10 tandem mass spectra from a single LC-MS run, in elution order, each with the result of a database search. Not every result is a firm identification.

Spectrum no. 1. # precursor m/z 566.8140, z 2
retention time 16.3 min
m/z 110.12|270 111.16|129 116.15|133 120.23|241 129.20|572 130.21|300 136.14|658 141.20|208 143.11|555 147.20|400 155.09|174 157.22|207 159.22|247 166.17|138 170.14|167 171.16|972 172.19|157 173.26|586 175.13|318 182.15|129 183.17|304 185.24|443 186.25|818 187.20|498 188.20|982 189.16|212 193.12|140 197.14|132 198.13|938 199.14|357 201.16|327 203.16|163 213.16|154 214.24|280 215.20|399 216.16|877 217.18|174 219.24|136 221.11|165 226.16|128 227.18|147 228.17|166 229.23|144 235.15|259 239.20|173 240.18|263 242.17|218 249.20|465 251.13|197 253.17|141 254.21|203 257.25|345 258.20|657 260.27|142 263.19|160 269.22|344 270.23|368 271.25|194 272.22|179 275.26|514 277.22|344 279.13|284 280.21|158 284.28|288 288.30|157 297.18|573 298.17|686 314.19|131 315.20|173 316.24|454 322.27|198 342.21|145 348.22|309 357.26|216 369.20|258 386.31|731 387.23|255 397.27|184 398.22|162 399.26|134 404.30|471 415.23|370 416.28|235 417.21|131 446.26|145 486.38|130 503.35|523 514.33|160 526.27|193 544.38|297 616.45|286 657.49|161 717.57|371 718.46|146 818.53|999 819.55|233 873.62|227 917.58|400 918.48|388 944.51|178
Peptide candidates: {"NTVTTLVEQK": "99%"}
Termini: one end was not made by the enzyme; Residues whose order the peaks leave open: N1-T2
Interpreted peaks:
129.20  y1-H2O
147.20  y1
188.20  a2
198.13  b2-H2O
216.16  b2
257.25  y2-H2O
275.26  y2
297.18  b3-H2O
298.17  b3-NH3
315.20  b3
404.30  y3
416.28  b4
503.35  y4
616.45  y5
717.57  y6
718.46  y6 isotope
818.53  y7
819.55  y7 isotope
917.58  y8

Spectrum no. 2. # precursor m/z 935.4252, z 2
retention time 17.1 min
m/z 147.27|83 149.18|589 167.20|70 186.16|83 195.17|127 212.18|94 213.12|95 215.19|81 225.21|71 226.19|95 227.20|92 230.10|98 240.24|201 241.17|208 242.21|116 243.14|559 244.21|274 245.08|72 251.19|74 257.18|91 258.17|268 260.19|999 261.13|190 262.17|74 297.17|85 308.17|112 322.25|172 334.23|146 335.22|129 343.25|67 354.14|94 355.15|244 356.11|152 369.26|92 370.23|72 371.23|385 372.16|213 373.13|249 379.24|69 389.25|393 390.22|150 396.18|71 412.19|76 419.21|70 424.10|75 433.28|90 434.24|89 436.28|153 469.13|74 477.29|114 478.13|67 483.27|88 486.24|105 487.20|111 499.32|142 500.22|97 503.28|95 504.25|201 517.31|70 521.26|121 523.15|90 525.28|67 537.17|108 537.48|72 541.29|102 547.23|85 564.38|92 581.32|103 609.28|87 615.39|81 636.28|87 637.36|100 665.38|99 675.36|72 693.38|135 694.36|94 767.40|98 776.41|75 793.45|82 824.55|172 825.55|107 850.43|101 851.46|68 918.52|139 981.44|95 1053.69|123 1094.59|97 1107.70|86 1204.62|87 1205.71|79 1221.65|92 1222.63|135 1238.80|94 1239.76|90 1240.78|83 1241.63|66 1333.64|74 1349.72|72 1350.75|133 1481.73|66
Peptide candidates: {"MQEDQGQTQGHLQQEL": "99%"}
Termini: one end was not made by the enzyme; Residues whose order the peaks leave open: M1-Q2, E3-D4, G6-Q7, H11-L12, Q13-L16
Interpreted peaks:
243.14  b2-NH3
260.19  b2
371.23  b3-H2O
389.25  y3 or b3
486.24  b4-H2O
487.20  b4-NH3
499.32  y4-H2O
504.25  b4
517.31  y4
767.40  y6
824.55  y7
825.55  y7 isotope
918.52  b8
1053.69  y9
1221.65  y11-NH3
1222.63  b11-H2O
1238.80  y11
1239.76  y11 isotope
1349.72  y12-NH3

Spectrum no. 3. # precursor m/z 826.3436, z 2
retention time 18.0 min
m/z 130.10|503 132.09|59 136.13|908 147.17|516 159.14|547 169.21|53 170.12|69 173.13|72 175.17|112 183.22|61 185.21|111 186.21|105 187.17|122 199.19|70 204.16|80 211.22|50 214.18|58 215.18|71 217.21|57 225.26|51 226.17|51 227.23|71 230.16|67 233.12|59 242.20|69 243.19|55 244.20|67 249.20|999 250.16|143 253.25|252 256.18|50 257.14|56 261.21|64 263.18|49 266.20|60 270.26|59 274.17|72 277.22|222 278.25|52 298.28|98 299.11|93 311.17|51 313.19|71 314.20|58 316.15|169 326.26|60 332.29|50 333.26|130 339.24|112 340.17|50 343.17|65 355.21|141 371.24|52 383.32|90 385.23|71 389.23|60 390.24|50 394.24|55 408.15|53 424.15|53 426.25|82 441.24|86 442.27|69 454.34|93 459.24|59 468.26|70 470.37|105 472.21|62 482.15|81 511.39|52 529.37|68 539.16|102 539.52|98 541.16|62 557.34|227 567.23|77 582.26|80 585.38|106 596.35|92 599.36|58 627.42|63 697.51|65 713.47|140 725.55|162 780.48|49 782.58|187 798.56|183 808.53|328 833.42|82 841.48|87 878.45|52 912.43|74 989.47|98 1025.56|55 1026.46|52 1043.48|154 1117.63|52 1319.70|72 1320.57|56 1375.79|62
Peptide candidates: {"YIMDNSHQQSDWQ": "98%"}
Termini: one end was not made by the enzyme; Residues whose order the peaks leave open: Y1-I2, D4-Q8, S10-D11
Interpreted peaks:
130.10  y1-NH3
147.17  y1
159.14  W immonium
249.20  a2
277.22  b2
316.15  y2-NH3
333.26  y2
408.15  b3
833.42  a7
989.47  b8
1117.63  b9
1319.70  b11
1320.57  b11 isotope

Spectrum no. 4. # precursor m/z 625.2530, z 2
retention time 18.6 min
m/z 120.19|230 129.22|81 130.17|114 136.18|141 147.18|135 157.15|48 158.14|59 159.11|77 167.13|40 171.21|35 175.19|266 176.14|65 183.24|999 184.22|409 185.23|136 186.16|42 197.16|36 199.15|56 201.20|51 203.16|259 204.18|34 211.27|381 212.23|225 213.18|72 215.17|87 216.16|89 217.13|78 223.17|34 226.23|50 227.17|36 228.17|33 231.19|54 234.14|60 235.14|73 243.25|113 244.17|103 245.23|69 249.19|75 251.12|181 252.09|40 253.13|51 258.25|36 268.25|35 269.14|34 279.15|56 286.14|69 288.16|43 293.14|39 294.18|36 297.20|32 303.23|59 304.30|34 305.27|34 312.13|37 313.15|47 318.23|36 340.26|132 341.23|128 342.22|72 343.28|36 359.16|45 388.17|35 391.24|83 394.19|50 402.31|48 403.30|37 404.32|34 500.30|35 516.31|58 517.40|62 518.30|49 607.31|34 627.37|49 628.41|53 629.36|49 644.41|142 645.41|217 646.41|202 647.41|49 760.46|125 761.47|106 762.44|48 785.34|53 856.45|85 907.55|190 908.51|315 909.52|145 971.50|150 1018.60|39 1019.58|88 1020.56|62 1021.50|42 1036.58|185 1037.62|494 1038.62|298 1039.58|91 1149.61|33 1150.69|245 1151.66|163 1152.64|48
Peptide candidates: {"FMDAYNSMDR": "55%"}
Interpreted peaks:
136.18  Y immonium
157.15  y1-H2O
158.14  y1-NH3
175.19  y1
251.12  a2
279.15  b2
394.19  b3
628.41  b5
785.34  y6
856.45  y7
971.50  y8

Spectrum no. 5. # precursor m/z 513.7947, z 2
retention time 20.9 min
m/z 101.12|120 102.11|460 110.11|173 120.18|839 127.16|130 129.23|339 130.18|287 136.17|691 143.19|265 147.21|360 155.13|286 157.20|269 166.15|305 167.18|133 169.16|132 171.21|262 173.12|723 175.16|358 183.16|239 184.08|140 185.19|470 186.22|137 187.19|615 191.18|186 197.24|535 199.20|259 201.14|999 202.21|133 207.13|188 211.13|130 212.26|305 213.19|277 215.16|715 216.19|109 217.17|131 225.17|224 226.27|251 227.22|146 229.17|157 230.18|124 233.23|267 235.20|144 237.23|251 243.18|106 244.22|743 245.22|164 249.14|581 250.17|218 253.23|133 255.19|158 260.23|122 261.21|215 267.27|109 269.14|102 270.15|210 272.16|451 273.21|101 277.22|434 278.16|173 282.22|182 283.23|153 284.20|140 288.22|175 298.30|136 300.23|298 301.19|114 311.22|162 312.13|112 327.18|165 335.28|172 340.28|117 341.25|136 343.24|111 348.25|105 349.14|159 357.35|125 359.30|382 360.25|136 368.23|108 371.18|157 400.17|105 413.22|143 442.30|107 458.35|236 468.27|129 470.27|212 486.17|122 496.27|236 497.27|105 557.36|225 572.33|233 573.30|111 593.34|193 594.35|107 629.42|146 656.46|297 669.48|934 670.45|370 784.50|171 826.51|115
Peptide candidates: {"AEAVVAELPK": "99%"}
Termini: one end was not made by the enzyme; Residues whose order the peaks leave open: A1-E2, A6-E7, L8-P9
Interpreted peaks:
129.23  y1-H2O
147.21  y1
173.12  a2
183.16  b2-H2O
201.14  b2
244.22  y2 or a3
272.16  b3
340.28  y3-NH3
343.24  a4
357.35  y3
371.18  b4
470.27  b5
557.36  y5
656.46  y6
826.51  y8

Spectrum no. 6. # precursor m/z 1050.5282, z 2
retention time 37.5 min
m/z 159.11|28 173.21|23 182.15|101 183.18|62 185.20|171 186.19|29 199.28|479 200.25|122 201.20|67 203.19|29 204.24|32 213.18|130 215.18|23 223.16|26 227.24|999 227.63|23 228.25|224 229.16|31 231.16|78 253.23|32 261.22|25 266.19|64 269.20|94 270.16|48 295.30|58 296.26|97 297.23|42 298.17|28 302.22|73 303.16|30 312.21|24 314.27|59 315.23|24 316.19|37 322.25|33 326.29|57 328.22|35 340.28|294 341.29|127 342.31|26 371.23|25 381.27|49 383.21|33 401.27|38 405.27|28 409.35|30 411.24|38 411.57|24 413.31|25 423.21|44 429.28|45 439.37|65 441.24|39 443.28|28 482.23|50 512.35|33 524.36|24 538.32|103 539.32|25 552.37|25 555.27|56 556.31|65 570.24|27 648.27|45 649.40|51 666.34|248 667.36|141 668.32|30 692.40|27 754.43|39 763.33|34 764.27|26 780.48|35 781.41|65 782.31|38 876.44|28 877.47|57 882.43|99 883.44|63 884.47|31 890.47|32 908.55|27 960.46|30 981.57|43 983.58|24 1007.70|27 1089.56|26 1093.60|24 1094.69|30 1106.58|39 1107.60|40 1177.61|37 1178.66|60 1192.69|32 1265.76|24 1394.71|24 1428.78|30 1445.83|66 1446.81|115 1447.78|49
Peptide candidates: {"LLIVTDPSTDHQPITEASY": "98%"}
Termini: one end was not made by the enzyme; Residues whose order the peaks leave open: I3-V4, T5-H11, P13-I14, T15-A17
Interpreted peaks:
182.15  y1
199.28  a2
227.24  b2
269.20  y2
340.28  b3 or y3
439.37  b4
512.35  a5
552.37  y5-H2O
570.24  y5
780.48  y7
890.47  y8-H2O
908.55  y8
1192.69  b11
1428.78  y13-NH3

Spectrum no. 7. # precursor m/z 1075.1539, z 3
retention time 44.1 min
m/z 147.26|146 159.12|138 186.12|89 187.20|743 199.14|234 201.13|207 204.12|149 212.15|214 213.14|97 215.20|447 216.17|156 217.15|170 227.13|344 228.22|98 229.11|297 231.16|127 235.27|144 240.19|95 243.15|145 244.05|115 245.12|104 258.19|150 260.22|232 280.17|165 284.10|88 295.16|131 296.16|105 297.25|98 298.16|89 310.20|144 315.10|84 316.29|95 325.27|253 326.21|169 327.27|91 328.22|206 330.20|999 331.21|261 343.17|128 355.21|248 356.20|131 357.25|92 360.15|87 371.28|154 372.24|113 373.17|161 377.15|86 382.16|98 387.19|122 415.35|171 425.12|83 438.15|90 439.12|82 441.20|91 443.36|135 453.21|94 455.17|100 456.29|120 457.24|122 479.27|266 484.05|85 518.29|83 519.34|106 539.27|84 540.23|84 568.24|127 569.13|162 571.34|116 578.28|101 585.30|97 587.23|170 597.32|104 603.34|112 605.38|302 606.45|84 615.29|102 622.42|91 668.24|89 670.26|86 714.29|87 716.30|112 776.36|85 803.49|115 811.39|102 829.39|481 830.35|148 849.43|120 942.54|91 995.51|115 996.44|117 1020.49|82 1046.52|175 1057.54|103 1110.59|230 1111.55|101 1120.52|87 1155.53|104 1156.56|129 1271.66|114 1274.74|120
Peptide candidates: {"TIDIPETEEQDLLEEQDIDM[+15.9949]NESEELK as its M+2 isotope": "95%"}
Residues whose order the peaks leave open: T1-I2, P5-Q10, L12-Q16, D17-I18, M20-E22
Interpreted peaks:
147.26  y1
187.20  a2
215.20  b2
260.22  y2
330.20  b3
371.28  y3-H2O
415.35  a4
443.36  b4
518.29  y4
605.38  y5
606.45  y5 isotope
942.54  b16++
995.51  y8
1110.59  y9
1111.55  y9 isotope
1156.56  b10
1271.66  b11

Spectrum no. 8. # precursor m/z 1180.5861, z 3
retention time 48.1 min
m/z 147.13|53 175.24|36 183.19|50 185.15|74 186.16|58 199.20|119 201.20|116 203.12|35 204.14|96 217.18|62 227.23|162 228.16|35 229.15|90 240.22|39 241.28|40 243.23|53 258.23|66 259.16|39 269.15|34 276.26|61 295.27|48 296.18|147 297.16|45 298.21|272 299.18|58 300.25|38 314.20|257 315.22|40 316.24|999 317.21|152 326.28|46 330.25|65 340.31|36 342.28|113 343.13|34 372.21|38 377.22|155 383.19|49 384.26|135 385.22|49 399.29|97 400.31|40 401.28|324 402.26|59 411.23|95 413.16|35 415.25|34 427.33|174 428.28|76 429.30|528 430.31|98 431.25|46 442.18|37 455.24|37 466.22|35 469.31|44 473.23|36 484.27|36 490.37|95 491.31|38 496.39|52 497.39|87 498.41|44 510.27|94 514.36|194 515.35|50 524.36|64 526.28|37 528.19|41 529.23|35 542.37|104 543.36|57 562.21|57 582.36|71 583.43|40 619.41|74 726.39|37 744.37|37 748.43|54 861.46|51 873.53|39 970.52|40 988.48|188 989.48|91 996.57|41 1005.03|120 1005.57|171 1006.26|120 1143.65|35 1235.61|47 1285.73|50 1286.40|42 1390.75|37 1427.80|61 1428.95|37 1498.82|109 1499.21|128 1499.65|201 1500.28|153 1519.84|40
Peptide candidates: {"LSDLLPSEITSEEDPSLQRPPNEEIEELTEK as its M+2 isotope": "75%", "LSDLLPSEITSEEDPSLQRPPN[+0.9840]EEIEELTEK as its M+1 isotope": "10%", "LSDLLPSEITSEEDPSLQ[+0.9840]RPPNEEIEELTEK as its M+1 isotope": "10%"}
Interpreted peaks for the first candidate:
147.13  y1
183.19  b2-H2O
201.20  b2
258.23  y2-H2O
276.26  y2
298.21  b3-H2O
316.24  b3
377.22  y3
401.28  a4
411.23  b4-H2O
429.30  b4
430.31  b4 isotope
490.37  y4
491.31  y4 isotope
514.36  a5
524.36  b5-H2O
542.37  b5
619.41  y5
726.39  b7
748.43  y6
861.46  y7
1005.03  y17++
1427.80  y12
1428.95  y12 isotope
1499.21  y26++

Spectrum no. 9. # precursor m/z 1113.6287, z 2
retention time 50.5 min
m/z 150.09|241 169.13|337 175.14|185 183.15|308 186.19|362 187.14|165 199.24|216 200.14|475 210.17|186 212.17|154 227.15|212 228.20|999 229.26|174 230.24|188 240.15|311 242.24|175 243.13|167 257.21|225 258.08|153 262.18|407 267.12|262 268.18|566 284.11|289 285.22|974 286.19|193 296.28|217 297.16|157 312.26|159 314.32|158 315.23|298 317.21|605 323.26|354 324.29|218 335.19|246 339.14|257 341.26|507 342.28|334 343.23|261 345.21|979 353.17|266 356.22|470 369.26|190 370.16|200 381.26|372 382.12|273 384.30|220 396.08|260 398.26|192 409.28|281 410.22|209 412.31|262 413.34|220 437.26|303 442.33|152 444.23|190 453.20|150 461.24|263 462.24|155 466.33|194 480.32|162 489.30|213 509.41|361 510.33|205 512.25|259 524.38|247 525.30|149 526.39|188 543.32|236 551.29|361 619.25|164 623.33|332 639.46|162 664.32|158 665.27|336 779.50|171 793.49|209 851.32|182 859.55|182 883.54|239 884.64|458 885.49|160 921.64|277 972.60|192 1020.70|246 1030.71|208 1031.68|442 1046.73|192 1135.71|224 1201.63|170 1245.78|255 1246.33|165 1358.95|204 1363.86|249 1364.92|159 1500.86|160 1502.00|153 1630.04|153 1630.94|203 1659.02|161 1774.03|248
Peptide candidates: {"QVLINGNELTIFPTLIN[+0.9840]GIR": "85%"}
Residues whose order the peaks leave open: Q1-V2, I4-N5, G6-E8, T10-I11, P13-N17, G18-I19
Interpreted peaks:
175.14  y1
200.14  a2
210.17  b2-H2O
228.20  b2
323.26  b3-H2O
341.26  b3
345.21  y3
437.26  b4-NH3
442.33  y4-H2O
551.29  b5-NH3
623.33  y11++
884.64  y8
885.49  y8 isotope
1031.68  y9
1245.78  y11
1358.95  y12
1659.02  y15

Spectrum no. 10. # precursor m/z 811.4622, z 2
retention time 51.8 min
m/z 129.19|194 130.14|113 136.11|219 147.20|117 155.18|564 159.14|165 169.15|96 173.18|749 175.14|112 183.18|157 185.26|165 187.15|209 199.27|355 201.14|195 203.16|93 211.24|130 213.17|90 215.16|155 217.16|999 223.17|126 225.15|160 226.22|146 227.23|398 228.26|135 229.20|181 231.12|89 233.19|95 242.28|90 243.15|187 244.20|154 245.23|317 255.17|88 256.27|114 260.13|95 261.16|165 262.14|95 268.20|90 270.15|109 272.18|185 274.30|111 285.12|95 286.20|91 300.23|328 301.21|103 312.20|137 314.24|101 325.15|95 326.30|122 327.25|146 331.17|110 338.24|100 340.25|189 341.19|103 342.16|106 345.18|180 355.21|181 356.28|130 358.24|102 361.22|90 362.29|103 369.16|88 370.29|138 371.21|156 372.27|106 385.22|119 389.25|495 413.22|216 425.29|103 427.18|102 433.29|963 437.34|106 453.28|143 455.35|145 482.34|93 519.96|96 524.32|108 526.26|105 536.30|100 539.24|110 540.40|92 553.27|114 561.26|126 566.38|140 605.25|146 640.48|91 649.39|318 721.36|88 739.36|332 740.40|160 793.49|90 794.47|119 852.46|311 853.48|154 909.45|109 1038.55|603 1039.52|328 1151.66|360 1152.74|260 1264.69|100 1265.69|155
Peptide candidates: {"HSEGQTVIGELLLLL": "90%"}
Termini: one end was not made by the enzyme; Residues whose order the peaks leave open: H1-S2, E3-Q5, T6-V7
Interpreted peaks:
225.15  b2
227.23  y2-H2O
245.23  y2
358.24  y3
539.24  b5
721.36  b7-H2O
739.36  b7
740.40  b7 isotope
852.46  b8
853.48  b8 isotope
909.45  b9
1038.55  b10
1039.52  b10 isotope
1151.66  b11
1152.74  b11 isotope
1264.69  b12

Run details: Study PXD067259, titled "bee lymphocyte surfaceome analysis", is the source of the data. Species: Apis mellifera. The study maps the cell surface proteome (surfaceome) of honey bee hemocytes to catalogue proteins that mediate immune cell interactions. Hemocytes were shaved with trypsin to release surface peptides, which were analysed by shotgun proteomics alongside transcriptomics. The sample: material: hemocytes; extract: cell-surface tryptic shaving peptides. The digesting enzyme was trypsin. Instrument: Orbitrap Exploris 240 (fragmentation by HCD). Fragments were measured at unit resolution, so match them within 0.5 m/z.